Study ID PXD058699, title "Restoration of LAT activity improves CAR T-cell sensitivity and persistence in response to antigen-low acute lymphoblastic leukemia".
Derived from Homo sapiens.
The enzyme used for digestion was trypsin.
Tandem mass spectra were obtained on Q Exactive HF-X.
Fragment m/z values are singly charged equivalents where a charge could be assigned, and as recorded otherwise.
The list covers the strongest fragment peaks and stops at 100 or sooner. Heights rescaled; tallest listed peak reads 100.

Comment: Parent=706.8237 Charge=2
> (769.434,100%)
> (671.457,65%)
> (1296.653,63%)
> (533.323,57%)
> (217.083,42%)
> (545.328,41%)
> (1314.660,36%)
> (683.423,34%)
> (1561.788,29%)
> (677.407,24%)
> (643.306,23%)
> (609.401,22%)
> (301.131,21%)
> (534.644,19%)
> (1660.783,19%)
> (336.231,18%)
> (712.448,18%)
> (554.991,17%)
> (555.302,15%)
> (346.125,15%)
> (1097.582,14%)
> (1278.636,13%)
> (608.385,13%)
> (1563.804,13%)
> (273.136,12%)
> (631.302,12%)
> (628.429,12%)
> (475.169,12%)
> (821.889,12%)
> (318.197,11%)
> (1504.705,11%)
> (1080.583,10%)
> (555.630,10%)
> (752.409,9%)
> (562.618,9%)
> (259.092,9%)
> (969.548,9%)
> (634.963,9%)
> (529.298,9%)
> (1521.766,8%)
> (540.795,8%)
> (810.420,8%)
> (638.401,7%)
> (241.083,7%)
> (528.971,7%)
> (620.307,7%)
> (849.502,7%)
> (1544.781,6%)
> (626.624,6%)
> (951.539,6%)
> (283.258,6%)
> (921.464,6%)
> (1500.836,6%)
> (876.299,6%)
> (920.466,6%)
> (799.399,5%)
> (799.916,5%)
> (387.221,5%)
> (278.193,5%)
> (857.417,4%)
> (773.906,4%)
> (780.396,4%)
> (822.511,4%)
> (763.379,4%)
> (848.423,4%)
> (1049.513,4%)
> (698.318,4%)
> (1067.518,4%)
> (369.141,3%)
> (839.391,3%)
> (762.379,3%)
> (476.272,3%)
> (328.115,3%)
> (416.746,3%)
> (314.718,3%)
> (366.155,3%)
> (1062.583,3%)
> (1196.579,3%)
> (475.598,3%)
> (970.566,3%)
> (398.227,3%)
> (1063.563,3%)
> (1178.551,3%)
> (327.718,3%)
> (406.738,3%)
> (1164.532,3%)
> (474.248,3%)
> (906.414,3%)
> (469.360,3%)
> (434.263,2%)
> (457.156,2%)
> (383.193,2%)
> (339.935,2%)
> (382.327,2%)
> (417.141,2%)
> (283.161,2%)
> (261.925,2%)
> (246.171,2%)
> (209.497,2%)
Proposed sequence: SEEEQSS(+79.97)SSVK(+4.03)K(+4.03) - 0.40; else SEEEQS(+79.97)SSSVK(+4.03)K(+4.03) - 0.25; else SEEEQSSS(+79.97)SVK(+4.03)K(+4.03) - 0.20
The peaks do not settle the modification site.
Protein's organism: Homo sapiens | Neutral mass: 1411.633 Da
Labelled peaks under the best match:
217.083	b2+
712.448	y7-H3PO4+
346.125	b3+
475.169	b4+
969.548	y9-H3PO4+
810.420	y7+
283.258	y2+
921.464	y8-NH3+
920.466	y8-H2O+
1049.513	y9-H2O+
698.318	p-NH3++
1067.518	y9+
328.115	b3-H2O+
970.566	y9-H3PO4+ iso1
1178.551	y10-H2O+
1164.532	b11-H3PO4+
469.360	y4+
457.156	b4-H2O+
382.327	y3+